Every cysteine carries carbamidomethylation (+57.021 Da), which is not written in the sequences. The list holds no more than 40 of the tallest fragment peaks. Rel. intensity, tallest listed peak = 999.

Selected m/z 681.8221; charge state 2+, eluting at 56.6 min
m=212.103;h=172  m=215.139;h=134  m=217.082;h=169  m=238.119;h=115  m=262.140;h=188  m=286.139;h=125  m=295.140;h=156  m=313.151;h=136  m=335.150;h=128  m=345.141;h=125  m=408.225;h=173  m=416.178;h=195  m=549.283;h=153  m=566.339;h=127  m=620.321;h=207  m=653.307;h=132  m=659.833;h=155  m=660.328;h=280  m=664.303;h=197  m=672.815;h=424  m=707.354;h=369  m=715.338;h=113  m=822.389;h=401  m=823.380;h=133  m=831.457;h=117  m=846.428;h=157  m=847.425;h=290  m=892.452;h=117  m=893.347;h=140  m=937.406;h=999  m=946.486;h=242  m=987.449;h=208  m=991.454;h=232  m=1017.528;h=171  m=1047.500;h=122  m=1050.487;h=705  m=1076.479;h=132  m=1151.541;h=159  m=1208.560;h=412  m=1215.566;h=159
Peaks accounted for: 335.15 = y2, 549.28 = y4, 620.32 = y5, 707.35 = y6, 822.39 = y7, 937.41 = y8, 1050.49 = y9, 1151.54 = y10, 1208.56 = y11, 653.31 = y12++, 212.10 = b3, 313.15 = b4, 295.14 = b4-H2O, 408.23 = b5-H2O, 672.82 = precursor-H2O++, 215.14 = internal-TL
Match: GPGTLDDSATICR
Match confidence: 99%
Mods: only the fixed ones
Monoisotopic mass: 1361.6245 Da
Precursor mass error: +3.8 ppm
Cleavages seen: 10 of 12
Protein: Transcription intermediary factor 1-beta (TRIM28, Q13263)
Organism: Homo sapiens

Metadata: The sample was taken from Homo sapiens. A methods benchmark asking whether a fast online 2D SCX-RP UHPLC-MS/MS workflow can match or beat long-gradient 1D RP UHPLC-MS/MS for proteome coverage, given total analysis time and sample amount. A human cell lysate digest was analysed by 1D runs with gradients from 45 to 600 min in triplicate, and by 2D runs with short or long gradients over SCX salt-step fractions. Human cell lysate tryptic digest; online SCX (homemade column, salt steps 5–500 mM plus flow-through) to trap to 50 cm EASY-Spray C18 RP UHPLC, or 1D RP gradients 45–600 min; Q Exactive DDA. Sample conditions: run type: fraction series; material: cell lysate tryptic digest; method: 2D SCX-RP UHPLC-MS/MS, long gradients; fraction: SCX 10 mM salt step. Which fragmentation method? HCD.